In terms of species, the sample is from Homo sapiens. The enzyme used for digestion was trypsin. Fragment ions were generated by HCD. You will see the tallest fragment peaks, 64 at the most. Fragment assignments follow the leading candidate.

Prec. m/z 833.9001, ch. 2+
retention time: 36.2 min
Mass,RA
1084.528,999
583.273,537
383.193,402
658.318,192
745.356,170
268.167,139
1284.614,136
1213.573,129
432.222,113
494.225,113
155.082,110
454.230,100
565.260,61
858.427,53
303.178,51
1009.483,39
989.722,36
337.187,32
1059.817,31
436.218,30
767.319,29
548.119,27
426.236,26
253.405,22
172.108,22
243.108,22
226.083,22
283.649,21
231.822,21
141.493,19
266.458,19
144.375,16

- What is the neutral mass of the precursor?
  A neutral mass of 1665.786 Da follows from (m/z − 1.00728) × 2.

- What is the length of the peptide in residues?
  15 amino acid residues.

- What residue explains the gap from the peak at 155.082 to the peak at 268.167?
  The gap comes to 113.085. The residue that fits is leucine or isoleucine (L/I), residue mass 113.084.

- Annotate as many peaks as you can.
  155.08 b2, 268.17 b3, 303.18 y2, 383.19 b4, 426.24 a5, 432.22 y3, 436.22 b5-H2O, 454.23 b5, 565.26 b6-H2O, 583.27 b6, 658.32 y5, 745.36 y6, 858.43 y7, 1009.48 b10, 1084.53 y9, 1213.57 y10, 1284.61 y11

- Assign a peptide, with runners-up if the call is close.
  - PGLDAEPELSPEEQR [0.99]